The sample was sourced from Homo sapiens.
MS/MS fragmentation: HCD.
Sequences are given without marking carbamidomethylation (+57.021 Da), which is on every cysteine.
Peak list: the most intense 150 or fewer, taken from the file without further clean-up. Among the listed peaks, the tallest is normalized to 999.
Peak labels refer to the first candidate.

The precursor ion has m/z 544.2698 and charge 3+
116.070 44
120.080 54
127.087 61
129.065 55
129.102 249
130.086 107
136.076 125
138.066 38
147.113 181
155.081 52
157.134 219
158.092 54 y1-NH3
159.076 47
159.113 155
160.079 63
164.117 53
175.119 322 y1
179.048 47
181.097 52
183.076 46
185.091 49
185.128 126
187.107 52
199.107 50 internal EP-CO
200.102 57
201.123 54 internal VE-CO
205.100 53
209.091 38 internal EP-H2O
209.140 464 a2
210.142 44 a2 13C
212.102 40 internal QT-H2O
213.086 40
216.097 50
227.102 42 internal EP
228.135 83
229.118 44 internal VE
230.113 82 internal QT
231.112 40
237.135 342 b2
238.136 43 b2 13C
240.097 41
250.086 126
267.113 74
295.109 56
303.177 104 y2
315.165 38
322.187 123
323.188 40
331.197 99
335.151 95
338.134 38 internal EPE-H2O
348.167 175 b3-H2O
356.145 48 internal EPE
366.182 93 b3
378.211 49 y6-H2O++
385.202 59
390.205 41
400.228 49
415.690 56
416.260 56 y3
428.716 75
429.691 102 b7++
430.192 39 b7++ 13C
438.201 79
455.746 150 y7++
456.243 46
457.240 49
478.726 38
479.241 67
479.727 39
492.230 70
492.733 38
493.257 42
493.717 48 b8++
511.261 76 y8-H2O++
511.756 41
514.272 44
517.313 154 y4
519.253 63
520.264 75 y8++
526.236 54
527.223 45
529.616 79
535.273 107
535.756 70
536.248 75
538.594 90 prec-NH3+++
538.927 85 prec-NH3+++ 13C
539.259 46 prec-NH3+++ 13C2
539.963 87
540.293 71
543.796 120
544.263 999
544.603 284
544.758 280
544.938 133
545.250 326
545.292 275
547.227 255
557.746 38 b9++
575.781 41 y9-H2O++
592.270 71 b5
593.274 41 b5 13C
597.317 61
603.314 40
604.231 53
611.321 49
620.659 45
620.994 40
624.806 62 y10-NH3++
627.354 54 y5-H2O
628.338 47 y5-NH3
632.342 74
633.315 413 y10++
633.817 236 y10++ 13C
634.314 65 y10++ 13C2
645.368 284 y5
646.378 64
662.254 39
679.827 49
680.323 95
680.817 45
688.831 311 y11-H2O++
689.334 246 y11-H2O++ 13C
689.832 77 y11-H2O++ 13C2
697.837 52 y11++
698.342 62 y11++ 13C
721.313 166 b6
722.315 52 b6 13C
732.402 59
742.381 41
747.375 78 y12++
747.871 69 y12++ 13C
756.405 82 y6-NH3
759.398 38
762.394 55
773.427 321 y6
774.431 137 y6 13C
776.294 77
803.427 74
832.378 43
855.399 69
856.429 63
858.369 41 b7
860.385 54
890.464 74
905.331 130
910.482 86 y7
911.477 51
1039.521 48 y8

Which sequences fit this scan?
HVEPEEHQQTLQR
ID confidence: very high

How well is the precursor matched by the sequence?
From the calculated m/z, 544.2693, an error of +1.0 ppm follows.

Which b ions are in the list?
b2, b3, b5, b6, b7, b8 and b9.